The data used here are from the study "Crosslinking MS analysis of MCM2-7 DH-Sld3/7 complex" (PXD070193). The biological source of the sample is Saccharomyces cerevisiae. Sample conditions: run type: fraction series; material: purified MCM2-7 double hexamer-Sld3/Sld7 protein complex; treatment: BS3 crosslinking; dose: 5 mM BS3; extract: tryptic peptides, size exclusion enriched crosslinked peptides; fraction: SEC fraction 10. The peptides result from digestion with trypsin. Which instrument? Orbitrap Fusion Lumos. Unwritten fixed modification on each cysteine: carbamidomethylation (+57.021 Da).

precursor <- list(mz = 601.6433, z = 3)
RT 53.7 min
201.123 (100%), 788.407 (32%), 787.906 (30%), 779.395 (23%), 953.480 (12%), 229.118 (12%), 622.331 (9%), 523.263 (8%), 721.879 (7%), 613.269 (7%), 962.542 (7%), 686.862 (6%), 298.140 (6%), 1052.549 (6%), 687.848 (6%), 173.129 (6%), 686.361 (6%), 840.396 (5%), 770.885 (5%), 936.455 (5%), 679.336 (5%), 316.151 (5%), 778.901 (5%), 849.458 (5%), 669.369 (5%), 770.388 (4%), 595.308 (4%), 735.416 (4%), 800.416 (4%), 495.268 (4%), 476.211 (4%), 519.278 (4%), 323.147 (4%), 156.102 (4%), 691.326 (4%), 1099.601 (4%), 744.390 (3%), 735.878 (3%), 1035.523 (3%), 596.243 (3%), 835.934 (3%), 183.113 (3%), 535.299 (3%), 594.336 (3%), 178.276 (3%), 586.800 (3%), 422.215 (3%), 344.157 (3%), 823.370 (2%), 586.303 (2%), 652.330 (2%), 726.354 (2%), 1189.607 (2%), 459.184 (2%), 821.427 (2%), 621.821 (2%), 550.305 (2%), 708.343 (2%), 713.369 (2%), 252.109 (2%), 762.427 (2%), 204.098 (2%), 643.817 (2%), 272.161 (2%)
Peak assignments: y2 = 204.098; y5 = 476.211; y6 = 613.269; y7 = 726.354; y8 = 840.396; y9 = 953.480; y10 = 1052.549; y11 = 1189.607; y11++ = 595.308; y12++ = 652.330; y13++ = 687.848; y14++ = 744.390; y15++ = 787.906; b2 = 229.118; b3 = 316.151; b15++ = 800.416; b16++ = 835.934; y5-NH3 = 459.184; y6-NH3 = 596.243; y7-H2O = 708.343; y8-NH3 = 823.370; y9-NH3 = 936.455; y10-NH3 = 1035.523; y11-H2O++ = 586.303; y11-NH3++ = 586.800; y12-NH3++ = 643.817; y13-NH3++ = 679.336; y14-NH3++ = 735.878; y15-H2O++ = 778.901; y15-NH3++ = 779.395; b3-H2O = 298.140; a2 = 201.123; NH internal = 252.109; SIA internal = 272.161; ANH internal = 323.147; TGNA internal = 344.157; ANHV internal = 422.215; y15++ 13C = 788.407
Top candidate: DISIANHVINIHTGNAN (prob. 99%)
Modifications: none; Calculated mass: 1801.9071 Da; Intensity explained: 74%; Bond coverage: 13 of 16; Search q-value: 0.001; Measured neutral mass: 1801.908 Da; Order taken from the database: D1-I2, T13-N15